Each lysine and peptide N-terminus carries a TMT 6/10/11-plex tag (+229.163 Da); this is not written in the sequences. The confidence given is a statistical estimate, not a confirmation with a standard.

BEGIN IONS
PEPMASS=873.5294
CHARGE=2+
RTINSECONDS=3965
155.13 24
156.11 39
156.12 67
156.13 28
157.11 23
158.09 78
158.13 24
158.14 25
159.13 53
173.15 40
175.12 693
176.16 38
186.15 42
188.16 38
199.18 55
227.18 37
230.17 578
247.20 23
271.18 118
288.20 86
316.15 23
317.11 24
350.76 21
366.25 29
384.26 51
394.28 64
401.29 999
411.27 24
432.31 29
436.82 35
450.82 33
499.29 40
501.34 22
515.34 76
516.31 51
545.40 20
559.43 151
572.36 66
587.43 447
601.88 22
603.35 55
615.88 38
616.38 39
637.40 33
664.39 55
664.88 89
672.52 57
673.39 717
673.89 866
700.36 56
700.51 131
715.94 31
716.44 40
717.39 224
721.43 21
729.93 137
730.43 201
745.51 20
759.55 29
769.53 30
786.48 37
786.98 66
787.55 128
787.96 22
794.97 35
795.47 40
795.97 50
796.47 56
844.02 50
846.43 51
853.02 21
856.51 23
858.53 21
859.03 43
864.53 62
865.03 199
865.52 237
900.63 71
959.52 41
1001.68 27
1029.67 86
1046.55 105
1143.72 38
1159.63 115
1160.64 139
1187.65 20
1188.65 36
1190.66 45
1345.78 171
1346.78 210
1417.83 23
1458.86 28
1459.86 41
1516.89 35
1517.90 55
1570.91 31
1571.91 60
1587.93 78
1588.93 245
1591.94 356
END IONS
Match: KLSIENSDLLR
Posterior probability: 0.99
Modified residues: only the fixed ones | Calculated mass: 1745.0453 Da | Precursor mass error: -0.6 ppm | Share of listed intensity explained: 79% | Observed mass: 1745.044 Da
Marked peaks:
175.12 y1
288.20 y2
401.29 y3
516.31 y4
603.35 y5
717.39 y6
846.43 y7
959.52 y8
1046.55 y9
1159.63 y10
587.43 b1
700.51 b2
787.55 b3
900.63 b4
1029.67 b5
515.34 b5++
1143.72 b6
572.36 b6++
615.88 b7++
1345.78 b8
673.39 b8++
1458.86 b9
729.93 b9++
786.48 b10++
157.11 y1-H2O
158.09 y1-NH3
271.18 y2-NH3
384.26 y3-NH3
499.29 y4-NH3
700.36 y6-NH3
769.53 b3-H2O
664.39 b8-H2O++
664.88 b8-NH3++
721.43 b9-NH3++
559.43 a1
672.52 a2
759.55 a3
1001.68 a5
864.53 precursor-H2O++
865.03 precursor-NH3++
199.18 int(LL-CO)
227.18 int(LL)
316.15 int(SDL)
317.11 int(NSD)
230.17 cleaved tag
616.38 b7++ 13C
673.89 b8++ 13C
730.43 b9++ 13C
786.98 b10++ 13C
865.52 precursor-NH3++ 13C
1160.64 y10 13C
1346.78 b8 13C
1459.86 b9 13C

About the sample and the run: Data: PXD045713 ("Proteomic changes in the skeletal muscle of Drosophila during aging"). Source organism: Drosophila melanogaster. The enzyme used for digestion was trypsin. Acquired on Orbitrap Fusion with HCD.